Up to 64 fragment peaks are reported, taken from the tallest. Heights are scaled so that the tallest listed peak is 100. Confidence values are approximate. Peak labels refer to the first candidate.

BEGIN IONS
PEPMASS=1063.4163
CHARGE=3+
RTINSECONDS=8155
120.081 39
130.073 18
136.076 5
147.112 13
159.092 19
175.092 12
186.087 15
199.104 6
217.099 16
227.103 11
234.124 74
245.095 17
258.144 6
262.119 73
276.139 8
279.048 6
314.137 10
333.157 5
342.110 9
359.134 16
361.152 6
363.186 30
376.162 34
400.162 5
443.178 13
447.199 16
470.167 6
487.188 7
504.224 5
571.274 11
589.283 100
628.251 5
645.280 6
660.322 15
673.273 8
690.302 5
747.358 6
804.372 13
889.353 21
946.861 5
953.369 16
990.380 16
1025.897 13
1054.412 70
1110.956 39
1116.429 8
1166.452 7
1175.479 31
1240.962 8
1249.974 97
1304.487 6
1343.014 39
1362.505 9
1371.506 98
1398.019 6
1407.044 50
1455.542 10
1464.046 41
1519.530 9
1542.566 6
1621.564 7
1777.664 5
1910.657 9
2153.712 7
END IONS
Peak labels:
120.081 → F immonium
136.076 → Y immonium
147.112 → y1
159.092 → W immonium
186.087 → internal-NA
227.103 → internal-PE
234.124 → a2
245.095 → b2-NH3
258.144 → y2-H2O
262.119 → b2
279.048 → internal-C[Methylthio]E
314.137 → internal-PES
333.157 → internal-FNA
359.134 → b3-NH3
363.186 → y3
376.162 → b3
443.178 → internal-PESE
447.199 → b4
487.188 → b5-NH3
504.224 → b5
571.274 → y5-H2O
589.283 → y5
660.322 → y6
673.273 → b6-NH3
690.302 → b6
747.358 → y7
804.372 → y8
889.353 → y16++
946.861 → y17++
953.369 → y9
990.380 → y18++
1025.897 → y19++
1054.412 → y20++
1110.956 → y21++
1116.429 → y10
1175.479 → y22++
1240.962 → y23-H2O++
1249.974 → y23++
1343.014 → y24++
1362.505 → y25-H2O++
1407.044 → y26++
1455.542 → y27-NH3++
Possible identities:
1. NFNAGWC[Methylthio]ELGASDRPC[Methylthio]ASTYC[Methylthio]GSAPESEK | 99%
Modified residues: methylthio (MMTS) blocking on C7, methylthio (MMTS) blocking on C16 and methylthio (MMTS) blocking on C21
Formula: C130H194N36O46S6
Precursor mass error: -0.0 ppm
Explained intensity: 77%
Cleavages seen: 20 of 28
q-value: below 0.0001
Protein: Carboxypeptidase B (CPB1, E1BW20)
Order not shown by the fragments: N1-F2, R14-T19, P25-E26, S27-E28

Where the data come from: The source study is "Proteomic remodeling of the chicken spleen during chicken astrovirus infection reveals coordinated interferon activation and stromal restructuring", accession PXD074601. Origin (species): Gallus gallus. enzyme=trypsin. Spectra from Q Exactive.